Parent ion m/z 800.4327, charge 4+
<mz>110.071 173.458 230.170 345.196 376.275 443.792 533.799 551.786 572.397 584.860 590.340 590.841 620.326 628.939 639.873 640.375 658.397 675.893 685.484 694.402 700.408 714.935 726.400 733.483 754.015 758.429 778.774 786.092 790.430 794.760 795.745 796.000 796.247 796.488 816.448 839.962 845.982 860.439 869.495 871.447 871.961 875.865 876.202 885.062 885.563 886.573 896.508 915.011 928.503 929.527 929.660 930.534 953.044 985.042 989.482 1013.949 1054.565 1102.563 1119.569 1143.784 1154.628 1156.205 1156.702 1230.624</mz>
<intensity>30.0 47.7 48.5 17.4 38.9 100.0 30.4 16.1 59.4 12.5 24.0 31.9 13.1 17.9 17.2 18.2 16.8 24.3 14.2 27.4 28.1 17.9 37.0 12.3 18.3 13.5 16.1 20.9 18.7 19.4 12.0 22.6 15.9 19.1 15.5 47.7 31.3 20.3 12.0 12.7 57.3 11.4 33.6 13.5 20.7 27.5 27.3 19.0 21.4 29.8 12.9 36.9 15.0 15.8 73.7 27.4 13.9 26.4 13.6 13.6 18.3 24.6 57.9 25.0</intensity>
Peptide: [TMT6plex]-LEDLC[Carbamidomethyl]ELQLLYQGM[Oxidation]QEEQK[TMT6plex]K[TMT6plex]
ID confidence: 99%
Also possible: none
PTMs: a TMT 6/10/11-plex tag on the N-terminus, carbamidomethylation on C5, oxidation on M14, a TMT 6/10/11-plex tag on K19 and a TMT 6/10/11-plex tag on K20 | Molecular formula: C131[13C]12H235N30[15N]3O44S2 | Calculated mass: 3197.6921 Da | Precursor error: +3.0 ppm | Share of listed intensity explained: 33% | Cleavages seen: 10 of 19 | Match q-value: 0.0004 | Protein match: Coiled-coil domain-containing protein 136 (CCDC136, Q96JN2) | Position in protein: 608-627 | Organism: Homo sapiens | Neutral mass: 3197.702 Da | Order not fixed by the main ion series: L1-L4, G13-K19
Assigned peaks:
  989.48 b6
  871.96 y10^2+
  230.17 cleaved tag
  839.96 y10-CH4SO^2+
  376.28 y1
  726.40 y8^2+
  700.41 b4
  694.40 y8-CH4SO^2+
  896.51 y11-CH4SO^2+
  1102.56 b7
  1230.62 b8
  928.50 y11^2+
  860.44 b5
  790.43 y9^2+
  985.04 y12^2+
  953.04 y12-CH4SO^2+
  758.43 y9-CH4SO^2+

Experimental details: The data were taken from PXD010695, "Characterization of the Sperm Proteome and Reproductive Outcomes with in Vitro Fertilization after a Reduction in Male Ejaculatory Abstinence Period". The sample material stems from Homo sapiens. Sperm proteins digested with trypsin; label-free LC-MS/MS proteomics and analysis of lysine modifications (trimethyl, butyryl, propionyl, malonyl). Sample details: material: sperm from semen; clinical group: normal. Protease for the digest: trypsin. The peptide ions were fragmented by HCD; the mass spectrometer was Orbitrap Fusion.